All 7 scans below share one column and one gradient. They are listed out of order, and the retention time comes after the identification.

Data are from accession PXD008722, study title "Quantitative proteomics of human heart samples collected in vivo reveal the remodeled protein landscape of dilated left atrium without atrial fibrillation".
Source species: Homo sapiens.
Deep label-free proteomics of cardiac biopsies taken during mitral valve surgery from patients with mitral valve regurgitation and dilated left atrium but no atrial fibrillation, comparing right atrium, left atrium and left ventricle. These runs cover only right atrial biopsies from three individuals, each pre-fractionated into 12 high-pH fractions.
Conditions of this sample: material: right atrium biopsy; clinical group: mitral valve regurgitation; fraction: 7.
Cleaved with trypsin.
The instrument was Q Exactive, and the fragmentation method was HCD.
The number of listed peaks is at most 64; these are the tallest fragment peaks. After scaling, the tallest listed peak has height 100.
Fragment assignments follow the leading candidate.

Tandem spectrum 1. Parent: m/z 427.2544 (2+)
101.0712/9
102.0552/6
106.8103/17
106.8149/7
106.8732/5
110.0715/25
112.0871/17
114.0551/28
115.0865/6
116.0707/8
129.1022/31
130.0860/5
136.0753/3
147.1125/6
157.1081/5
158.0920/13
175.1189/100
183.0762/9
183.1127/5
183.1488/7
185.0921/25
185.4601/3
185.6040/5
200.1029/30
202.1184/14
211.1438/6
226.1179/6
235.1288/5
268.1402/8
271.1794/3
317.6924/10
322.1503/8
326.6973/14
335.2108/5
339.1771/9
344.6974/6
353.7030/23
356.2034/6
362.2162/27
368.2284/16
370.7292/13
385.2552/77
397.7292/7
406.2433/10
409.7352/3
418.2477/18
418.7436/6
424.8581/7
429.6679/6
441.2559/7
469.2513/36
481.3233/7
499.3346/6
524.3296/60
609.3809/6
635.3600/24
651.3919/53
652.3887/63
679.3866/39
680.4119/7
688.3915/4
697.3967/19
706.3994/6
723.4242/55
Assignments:
- y1 +R, 175.12
- y3 +PL, 385.26
- y4++ +R, 271.18
- y5++ +Q, 335.21
- y6++ +A, 370.73
- b1 +[+42.0106]-A, 114.06
- b2 +A, 185.09
- b4 +QR, 469.25
- b4++, 235.13
- b6 +PL, 679.39
- y1-H2O, 157.11
- y1-NH3, 158.09
- y3-NH3, 368.23
- y4-NH3, 524.33
- y5-NH3, 652.39
- y5-NH3++, 326.70
- y6-NH3, 723.42
- y6-NH3++, 362.22
- a4, 441.26
- a6, 651.39
- p-H2O++, 418.25
- p-NH3++, 418.74
- internal-PL-CO, 183.15
- internal-AQ, 200.10
- internal-PL, 211.14
- internal-AQR, 356.20
- imm Q, 101.07
- imm R-NH3, 112.09
Interpretation: [+42.0106]-AAQRPLR
ID confidence: high, 99%
Recorded at 11.4 min

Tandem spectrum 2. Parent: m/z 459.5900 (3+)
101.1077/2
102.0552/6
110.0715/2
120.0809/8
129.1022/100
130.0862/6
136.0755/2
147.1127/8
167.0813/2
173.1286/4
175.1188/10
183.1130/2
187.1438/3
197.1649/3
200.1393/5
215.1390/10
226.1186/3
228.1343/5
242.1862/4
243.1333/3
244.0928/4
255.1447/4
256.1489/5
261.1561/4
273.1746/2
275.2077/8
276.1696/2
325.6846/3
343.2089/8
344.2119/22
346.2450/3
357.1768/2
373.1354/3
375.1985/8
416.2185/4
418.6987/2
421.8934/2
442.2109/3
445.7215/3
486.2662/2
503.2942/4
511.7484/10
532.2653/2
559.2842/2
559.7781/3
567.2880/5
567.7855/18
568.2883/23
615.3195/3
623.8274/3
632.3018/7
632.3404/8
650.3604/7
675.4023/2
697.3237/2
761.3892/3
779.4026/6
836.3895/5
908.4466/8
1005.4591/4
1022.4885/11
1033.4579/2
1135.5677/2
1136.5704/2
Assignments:
- y1 +K, 147.11
- y2 +N, 261.16
- y3 +N, 375.20
- y4 +K, 503.29
- y5 +F, 650.36
- y5++, 325.68
- y6 +E, 779.40
- y7 +E, 908.45
- y8 +N, 1022.49
- y8++, 511.75
- y9 +I, 1135.57
- y9++, 568.29
- y10++ +K, 632.34
- y10+++, 421.89
- b2 +IK, 242.19
- y1-H2O, 129.10
- y1-NH3, 130.09
- y4-NH3, 486.27
- y6-H2O, 761.39
- y7-H2O++, 445.72
- y8-NH3, 1005.46
- y9-H2O++, 559.28
- y9-NH3++, 559.78
- y10-NH3++, 623.83
- internal-INE, 357.18
- internal-NEE, 373.14
- imm K, 101.11
- imm E, 102.06
- imm F, 120.08
- y9 13C, 1136.57
Interpretation: IKINEEFKNNK
ID confidence: high, 99%
Recorded at 15.2 min

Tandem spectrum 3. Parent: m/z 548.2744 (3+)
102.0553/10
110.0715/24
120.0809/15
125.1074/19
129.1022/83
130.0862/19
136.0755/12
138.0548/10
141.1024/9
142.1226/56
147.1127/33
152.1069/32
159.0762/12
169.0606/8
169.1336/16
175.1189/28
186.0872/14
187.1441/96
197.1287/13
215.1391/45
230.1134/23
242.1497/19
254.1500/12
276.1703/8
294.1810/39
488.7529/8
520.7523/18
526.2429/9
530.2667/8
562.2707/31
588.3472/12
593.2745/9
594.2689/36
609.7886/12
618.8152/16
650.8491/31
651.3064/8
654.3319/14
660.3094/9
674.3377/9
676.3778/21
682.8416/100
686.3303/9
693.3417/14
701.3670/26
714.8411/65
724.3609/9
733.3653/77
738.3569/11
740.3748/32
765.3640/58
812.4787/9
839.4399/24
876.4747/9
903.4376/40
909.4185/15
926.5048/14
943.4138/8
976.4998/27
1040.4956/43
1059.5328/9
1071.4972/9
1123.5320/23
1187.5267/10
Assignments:
- y1 +K, 147.11
- y2 +F, 294.18
- y8, 1040.50
- y8++, 520.75
- y9 +M[+15.9949], 1187.53
- y9++, 594.27
- y11++ +AI, 686.33
- y12++ +G, 714.84
- y13++ +T, 765.36
- b2 +LT, 215.14
- b7, 740.37
- b8 +Y, 903.44
- y1-H2O, 129.10
- y1-NH3, 130.09
- y2-H2O, 276.17
- y6-CH4SO, 676.38
- y7-CH4SO, 839.44
- y8-CH4SO, 976.50
- y8-CH4SO++, 488.75
- y9-CH4SO, 1123.53
- y9-CH4SO++, 562.27
- y11-CH4SO++, 654.33
- y12-CH4SO++, 682.84
- y13-CH4SO++, 733.37
- b2-H2O, 197.13
- b3-H2O, 254.15
- a2, 187.14
- internal-TGA, 230.11
- internal-GAI, 242.15
- imm H, 110.07
- imm F, 120.08
- imm Y, 136.08
Interpretation: LTGAIM[+15.9949]HYGNM[+15.9949]KFK
ID confidence: high, 99%
Recorded at 19.6 min

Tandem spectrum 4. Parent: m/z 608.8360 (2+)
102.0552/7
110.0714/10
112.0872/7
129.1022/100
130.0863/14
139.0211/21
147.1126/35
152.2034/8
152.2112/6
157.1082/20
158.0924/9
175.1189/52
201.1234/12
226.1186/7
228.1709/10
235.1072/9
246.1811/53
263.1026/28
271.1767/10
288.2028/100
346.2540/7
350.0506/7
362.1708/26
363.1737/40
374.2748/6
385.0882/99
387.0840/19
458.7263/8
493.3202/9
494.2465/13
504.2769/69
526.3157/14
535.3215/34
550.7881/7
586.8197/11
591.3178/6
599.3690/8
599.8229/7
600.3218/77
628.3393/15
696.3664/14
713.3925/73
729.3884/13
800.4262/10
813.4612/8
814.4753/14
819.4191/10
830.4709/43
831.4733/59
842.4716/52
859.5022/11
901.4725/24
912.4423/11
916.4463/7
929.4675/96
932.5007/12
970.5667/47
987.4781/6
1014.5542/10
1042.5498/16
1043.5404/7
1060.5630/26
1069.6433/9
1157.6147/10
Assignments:
- y1 +R, 175.12
- y2 +I, 288.20
- y4 +SE, 504.28
- y7 +TVD, 819.42
- y8 +I, 932.50
- y9 +Q, 1060.56
- b6, 713.39
- b7 +S, 800.43
- b8 +E, 929.47
- b9 +I, 1042.55
- y1-H2O, 157.11
- y1-NH3, 158.09
- y2-NH3, 271.18
- y9-NH3, 1043.54
- b6-NH3, 696.37
- b8-NH3, 912.44
- a8, 901.47
- a9, 1014.55
- p-NH3++, 600.32
- imm E, 102.06
- imm R-NH3, 112.09
Interpretation: RQITVDSEIR
ID confidence: high, 99%
Recorded at 18.7 min

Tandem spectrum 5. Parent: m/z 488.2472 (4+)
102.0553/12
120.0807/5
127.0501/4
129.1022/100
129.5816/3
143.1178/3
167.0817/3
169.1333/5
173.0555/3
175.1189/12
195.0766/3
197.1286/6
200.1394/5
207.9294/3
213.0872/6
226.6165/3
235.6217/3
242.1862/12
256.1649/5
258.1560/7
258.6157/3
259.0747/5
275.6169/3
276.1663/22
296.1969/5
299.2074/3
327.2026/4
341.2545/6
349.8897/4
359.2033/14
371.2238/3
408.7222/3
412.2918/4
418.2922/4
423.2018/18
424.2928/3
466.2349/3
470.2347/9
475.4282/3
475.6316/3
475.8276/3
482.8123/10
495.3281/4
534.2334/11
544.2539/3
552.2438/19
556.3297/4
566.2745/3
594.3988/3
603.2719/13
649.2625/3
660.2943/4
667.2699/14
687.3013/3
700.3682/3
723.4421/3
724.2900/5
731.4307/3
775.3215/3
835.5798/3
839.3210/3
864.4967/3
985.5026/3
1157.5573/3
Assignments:
- y1 +R, 175.12
- y2 +T, 276.17
- y3 +M[+15.9949], 423.20
- y4 +E, 552.24
- y5 +D, 667.27
- y6 +G, 724.29
- y7 +D, 839.32
- b2 +IK, 242.19
- b3 +V, 341.25
- b4 +A, 412.29
- b8, 835.58
- b8++, 418.29
- b9++ +E, 482.81
- b10++ +M[+15.9949], 556.33
- b10+++, 371.22
- y2-H2O, 258.16
- y2-H2O++, 129.58
- y3-CH4SO, 359.20
- y4-H2O, 534.23
- y5-CH4SO, 603.27
- y5-H2O, 649.26
- y6-CH4SO, 660.29
- y7-CH4SO, 775.32
- internal-PVV, 296.20
- internal-KVA, 299.21
- internal-KPVV, 424.29
- internal-PVVEM[+15.9949]D, 687.30
- imm E, 102.06
Interpretation: IKVAKPVVEM[+15.9949]DGDEM[+15.9949]TR
ID confidence: high, 99%
Recorded at 18.0 min

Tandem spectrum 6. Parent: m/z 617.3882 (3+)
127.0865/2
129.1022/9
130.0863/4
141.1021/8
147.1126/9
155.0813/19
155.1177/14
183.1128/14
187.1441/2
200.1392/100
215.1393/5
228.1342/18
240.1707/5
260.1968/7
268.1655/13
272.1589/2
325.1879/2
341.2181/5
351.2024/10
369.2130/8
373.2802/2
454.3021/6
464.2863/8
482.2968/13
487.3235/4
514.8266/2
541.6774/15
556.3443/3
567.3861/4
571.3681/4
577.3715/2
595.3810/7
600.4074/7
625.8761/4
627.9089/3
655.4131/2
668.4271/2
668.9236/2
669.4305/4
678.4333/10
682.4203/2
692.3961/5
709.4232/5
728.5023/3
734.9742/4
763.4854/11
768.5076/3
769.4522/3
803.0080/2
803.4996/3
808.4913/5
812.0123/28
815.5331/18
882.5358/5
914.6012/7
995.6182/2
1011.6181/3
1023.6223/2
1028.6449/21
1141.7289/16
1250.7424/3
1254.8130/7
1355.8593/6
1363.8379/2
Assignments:
- y1 +K, 147.11
- y2 +L, 260.20
- y3 +I, 373.28
- y3++, 187.14
- y4 +N, 487.32
- y5 +L, 600.41
- y6 +K, 728.50
- y7 +S, 815.53
- y8 +V, 914.60
- y9 +N, 1028.64
- y9++, 514.83
- y10 +L, 1141.73
- y10++, 571.37
- y11 +L, 1254.81
- y11++, 627.91
- y12 +T, 1355.86
- y12++, 678.43
- y13++ +I, 734.97
- y14++ +G, 763.49
- y15++ +P, 812.01
- y15+++, 541.68
- b2 +NI, 228.13
- b3 +P, 325.19
- b7, 709.42
- b12, 1250.74
- b12++, 625.88
- b13 +L, 1363.84
- b13++, 682.42
- y1-H2O, 129.10
- y1-NH3, 130.09
- y9-NH3, 1011.62
- y12-H2O++, 669.43
- y15-H2O++, 803.01
- y15-NH3++, 803.50
- b7-NH3, 692.40
- a2, 200.14
- internal-PG-CO, 127.09
- internal-PG, 155.08
- internal-IT, 215.14
- internal-IPG, 268.17
- internal-GIT, 272.16
- internal-LLN, 341.22
- internal-PGIT, 369.21
- internal-LNIL, 454.30
- internal-PGITL, 482.30
- internal-PGITLL, 595.38
Interpretation: NIPGITLLNVSKLNILK
ID confidence: high, 99%
Recorded at 54.9 min

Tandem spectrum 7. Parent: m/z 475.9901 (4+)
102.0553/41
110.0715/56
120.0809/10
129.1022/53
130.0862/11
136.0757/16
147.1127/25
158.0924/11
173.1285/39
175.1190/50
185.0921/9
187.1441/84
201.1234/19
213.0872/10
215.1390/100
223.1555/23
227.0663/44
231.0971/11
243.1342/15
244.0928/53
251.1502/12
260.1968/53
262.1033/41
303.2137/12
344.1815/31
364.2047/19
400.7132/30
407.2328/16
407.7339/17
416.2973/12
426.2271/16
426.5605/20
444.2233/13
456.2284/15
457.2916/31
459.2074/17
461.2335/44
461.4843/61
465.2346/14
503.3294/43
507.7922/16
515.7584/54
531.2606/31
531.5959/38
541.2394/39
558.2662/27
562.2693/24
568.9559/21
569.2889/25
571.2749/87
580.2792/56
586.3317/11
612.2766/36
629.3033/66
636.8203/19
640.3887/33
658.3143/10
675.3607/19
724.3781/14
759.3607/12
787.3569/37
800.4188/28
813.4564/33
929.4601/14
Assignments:
- y1 +R, 175.12
- y2 +K, 303.21
- y3 +L, 416.30
- y4 +S, 503.33
- y5 +H, 640.39
- y6 +C[+57.0215], 800.42
- y6++, 400.71
- y7 +E, 929.46
- y7++, 465.23
- y8++ +T, 515.76
- y9++ +E, 580.28
- y10++ +L, 636.82
- b3 +KEW, 444.22
- b4 +N, 558.27
- b5 +A, 629.30
- y1-NH3, 158.09
- y7-H2O++, 456.23
- y9-H2O++, 571.27
- b4-NH3, 541.24
- b5-NH3, 612.28
- b6-H2O, 724.38
- internal-LET, 344.18
- imm E, 102.06
- imm H, 110.07
Interpretation: KEWNALETEC[+57.0215]HSLKR
ID confidence: high, 99%
Recorded at 21.2 min